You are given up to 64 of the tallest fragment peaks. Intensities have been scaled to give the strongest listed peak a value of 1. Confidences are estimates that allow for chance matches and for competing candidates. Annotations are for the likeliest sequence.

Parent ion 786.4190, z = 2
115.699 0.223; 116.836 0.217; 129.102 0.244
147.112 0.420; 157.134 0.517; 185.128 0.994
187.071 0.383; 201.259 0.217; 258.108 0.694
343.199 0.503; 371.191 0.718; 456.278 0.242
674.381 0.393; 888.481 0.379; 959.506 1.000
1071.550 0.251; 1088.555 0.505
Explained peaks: y1 = 147.112; y6 = 674.381; y8 = 888.481; y9 = 959.506; y10 = 1088.555; b2 = 185.128; b4 = 371.191; y1-18 = 129.102; y3-17 = 343.199; a2 = 157.134; int EG = 187.071; int AEG = 258.108
Candidate sequences:
1. IAEGLEADVSQVNVK, 99%
Molecular formula: C67H114N18O25
Calculated monoisotopic mass: 1570.8203 Da
Precursor error: +2.0 ppm
Order not fixed by the main ion series: I1-A2, E3-G4, D8-V9, S10-V14

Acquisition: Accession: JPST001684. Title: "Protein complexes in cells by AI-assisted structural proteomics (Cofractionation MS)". This sample is of Bacillus subtilis subsp. subtilis str. 168 origin. Conditions of this sample: strain: 168. Proteins were subjected to digestion with trypsin. Measurements were performed with Q Exactive as the instrument.